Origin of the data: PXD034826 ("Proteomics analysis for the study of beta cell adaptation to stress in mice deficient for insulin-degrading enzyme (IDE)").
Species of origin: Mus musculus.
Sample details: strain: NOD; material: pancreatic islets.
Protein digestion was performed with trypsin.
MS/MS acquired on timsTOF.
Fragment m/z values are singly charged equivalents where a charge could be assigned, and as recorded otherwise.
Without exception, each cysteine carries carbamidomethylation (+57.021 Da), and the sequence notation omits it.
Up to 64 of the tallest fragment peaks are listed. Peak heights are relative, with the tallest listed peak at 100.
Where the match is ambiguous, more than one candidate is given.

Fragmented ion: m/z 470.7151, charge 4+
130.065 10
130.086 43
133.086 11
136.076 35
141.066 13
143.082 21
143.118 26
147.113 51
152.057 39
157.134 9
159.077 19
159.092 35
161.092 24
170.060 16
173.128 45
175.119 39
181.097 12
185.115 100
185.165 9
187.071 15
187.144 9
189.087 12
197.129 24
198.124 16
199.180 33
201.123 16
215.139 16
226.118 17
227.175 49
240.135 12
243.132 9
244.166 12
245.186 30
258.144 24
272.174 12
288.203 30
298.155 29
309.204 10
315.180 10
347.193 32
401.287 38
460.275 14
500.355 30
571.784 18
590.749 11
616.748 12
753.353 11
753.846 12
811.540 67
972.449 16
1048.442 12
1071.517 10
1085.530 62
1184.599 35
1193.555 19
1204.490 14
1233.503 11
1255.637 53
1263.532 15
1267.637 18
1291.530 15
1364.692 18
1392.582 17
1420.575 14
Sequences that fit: {"STGEAFVQFASQEIAEK, carrying a calcium ion in place of two protons (+37.947 Da) at an undetermined site": "low"}
Observed mass: 1878.831 Da
Matched peaks:
147.113: y1
130.086: y1-17
347.193: y3
161.092: a2
258.144: y2-18
1392.582: a13
460.275: y4
1420.575: b13
189.087: b2
753.353: y13(2+)